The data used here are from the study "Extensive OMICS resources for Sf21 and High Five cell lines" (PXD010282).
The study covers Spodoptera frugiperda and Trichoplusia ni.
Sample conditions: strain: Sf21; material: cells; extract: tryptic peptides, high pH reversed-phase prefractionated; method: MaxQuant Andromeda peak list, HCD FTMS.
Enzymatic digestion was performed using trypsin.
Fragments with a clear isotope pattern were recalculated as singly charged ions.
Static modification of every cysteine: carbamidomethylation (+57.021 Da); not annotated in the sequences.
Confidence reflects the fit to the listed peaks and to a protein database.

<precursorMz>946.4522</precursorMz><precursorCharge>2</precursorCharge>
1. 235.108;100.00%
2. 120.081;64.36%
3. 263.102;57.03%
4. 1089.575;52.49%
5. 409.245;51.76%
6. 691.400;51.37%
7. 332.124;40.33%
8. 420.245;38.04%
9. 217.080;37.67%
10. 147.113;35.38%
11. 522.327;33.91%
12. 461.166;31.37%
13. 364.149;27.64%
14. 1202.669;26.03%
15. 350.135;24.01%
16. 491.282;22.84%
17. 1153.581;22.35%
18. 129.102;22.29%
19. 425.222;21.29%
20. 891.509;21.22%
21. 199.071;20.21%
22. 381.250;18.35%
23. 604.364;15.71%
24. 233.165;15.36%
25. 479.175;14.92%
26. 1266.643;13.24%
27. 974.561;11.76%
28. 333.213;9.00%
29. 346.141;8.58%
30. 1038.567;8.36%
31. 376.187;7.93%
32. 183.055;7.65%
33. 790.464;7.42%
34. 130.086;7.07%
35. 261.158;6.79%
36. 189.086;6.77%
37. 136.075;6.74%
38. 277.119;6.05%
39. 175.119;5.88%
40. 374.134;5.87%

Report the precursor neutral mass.
The calculation (m/z − 1.00728) × 2 returns 1890.890 Da.

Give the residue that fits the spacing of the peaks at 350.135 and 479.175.
The separation is 129.040, consistent with glutamate (E) at residue mass 129.043.

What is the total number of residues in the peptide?
Residues: 17.

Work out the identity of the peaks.
147.113 y1 +K, 333.213 y3 +SV, 420.245 y4 +S, 491.282 y5 +A, 604.364 y6 +L, 691.400 y7 +S, 790.464 y8 +V, 891.509 y9 +T, 1038.567 y10 +M[+15.9949], 1153.581 y11 +D, 1266.643 y12 +L, 263.102 b2 +DF, 350.135 b3 +S, 479.175 b4 +E, 129.102 y1-18, 130.086 y1-17, 1089.575 y11-64, 1202.669 y12-64, 332.124 b3-18, 461.166 b4-18, 235.108 a2, 189.086 internal SE-28, 199.071 internal SE-18, 217.080 internal SE, 233.165 internal FL-28, 261.158 internal FL, 277.119 internal EF, 346.141 internal FSE-18, 364.149 internal FSE, 376.187 internal FLD, 120.081 immonium F

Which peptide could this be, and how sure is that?
DFSEFLDM[+15.9949]TVSLASSVK - 0.99

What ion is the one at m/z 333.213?
The ion observed at m/z 333.213 is y3. It represents the last 3 residues (SVK), charge 1+.